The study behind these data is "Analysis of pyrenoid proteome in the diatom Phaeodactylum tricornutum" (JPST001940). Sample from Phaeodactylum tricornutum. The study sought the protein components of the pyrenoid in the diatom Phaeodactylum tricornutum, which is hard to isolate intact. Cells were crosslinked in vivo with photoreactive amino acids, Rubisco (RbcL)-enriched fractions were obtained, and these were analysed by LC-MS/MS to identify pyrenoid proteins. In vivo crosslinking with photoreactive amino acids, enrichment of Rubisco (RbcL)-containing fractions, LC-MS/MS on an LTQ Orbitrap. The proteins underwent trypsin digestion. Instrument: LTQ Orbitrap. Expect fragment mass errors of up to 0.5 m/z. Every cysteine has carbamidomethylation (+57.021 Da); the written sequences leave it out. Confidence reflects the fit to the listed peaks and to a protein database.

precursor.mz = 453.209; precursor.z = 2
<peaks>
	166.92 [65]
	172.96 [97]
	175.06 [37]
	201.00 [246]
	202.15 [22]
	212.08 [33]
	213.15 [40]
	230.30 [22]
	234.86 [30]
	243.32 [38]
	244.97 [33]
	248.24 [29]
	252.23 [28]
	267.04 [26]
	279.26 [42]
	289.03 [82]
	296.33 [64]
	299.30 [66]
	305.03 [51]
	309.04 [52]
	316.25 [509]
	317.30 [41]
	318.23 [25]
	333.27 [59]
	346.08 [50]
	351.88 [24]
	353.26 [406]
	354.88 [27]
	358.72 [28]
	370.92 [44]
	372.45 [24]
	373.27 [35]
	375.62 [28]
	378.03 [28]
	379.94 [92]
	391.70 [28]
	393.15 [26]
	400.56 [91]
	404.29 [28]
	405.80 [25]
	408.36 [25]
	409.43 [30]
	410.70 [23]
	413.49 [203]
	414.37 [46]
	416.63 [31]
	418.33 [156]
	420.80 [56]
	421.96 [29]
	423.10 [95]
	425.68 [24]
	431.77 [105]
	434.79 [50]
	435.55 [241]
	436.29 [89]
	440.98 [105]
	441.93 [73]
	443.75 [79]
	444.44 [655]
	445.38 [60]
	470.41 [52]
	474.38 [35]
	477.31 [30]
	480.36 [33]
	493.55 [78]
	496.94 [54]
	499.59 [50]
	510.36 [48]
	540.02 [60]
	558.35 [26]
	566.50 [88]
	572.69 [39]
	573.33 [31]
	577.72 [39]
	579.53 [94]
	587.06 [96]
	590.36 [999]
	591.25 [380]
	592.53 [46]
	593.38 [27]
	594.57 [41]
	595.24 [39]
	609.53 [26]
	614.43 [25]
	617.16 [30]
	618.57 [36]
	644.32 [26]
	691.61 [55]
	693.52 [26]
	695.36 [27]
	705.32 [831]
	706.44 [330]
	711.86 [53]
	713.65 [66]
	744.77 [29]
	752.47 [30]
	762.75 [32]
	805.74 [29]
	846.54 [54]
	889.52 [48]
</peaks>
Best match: AEDPGFNR, probability 98%
Modified residues: none
Formula: C38H56N12O14
Share of listed intensity explained: 51%
Species: Phaeodactylum tricornutum
Stretches of unproven order: A1-E2, P4-G5, N7-R8
Peak labels: 172.96 = a2 | 201.00 = b2 | 289.03 = y2 | 316.25 = b3 | 353.26 = y6++ | 436.29 = y3 | 444.44 = precursor-H2O++ | 590.36 = y5 | 591.25 = y5 13C | 705.32 = y6 | 706.44 = y6 13C